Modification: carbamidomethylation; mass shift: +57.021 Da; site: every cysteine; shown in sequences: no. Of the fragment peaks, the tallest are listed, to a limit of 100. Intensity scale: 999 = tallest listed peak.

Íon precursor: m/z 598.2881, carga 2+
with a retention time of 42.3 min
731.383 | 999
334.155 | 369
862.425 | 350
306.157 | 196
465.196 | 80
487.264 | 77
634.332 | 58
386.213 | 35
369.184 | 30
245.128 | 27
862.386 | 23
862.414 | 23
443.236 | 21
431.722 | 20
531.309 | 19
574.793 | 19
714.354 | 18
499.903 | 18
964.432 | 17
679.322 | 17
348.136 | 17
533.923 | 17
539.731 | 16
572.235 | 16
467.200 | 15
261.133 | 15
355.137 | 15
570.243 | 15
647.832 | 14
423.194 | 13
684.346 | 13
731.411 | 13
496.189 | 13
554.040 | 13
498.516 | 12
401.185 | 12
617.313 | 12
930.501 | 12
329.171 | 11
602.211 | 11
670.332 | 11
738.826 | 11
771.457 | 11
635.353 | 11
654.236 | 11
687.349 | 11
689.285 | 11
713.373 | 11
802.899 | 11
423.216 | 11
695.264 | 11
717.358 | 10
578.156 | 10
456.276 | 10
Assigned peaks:
245.13 → int PF
306.16 → a2
334.16 → b2
369.18 → y3-NH3
386.21 → y3
431.72 → y7(2+)
465.20 → b3
487.26 → y4
617.31 → y5-NH3
634.33 → y5
713.37 → y6-H2O
714.35 → y6-NH3
731.38 → y6
862.43 → y7
Possible peptides:
#1 FWMPFTPNR	0.99
Modified residues: none
Chemical formula: C58H78N14O12S
Monoisotopic mass: 1194.5644 Da
Mass error: -2.3 ppm
Bonds covered: 5 of 8
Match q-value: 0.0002
Taxon: Caulobacter vibrioides
Neutral mass: 1194.562 Da
Termini: one end was not made by the enzyme

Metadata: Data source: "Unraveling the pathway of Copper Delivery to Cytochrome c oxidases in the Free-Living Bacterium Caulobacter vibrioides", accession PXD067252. The origin of the sample is Caulobacter vibrioides NA1000. Conditions of this sample: strain: NA1000; material: whole cells. Digestion: trypsin. Data were collected on timsTOF Pro.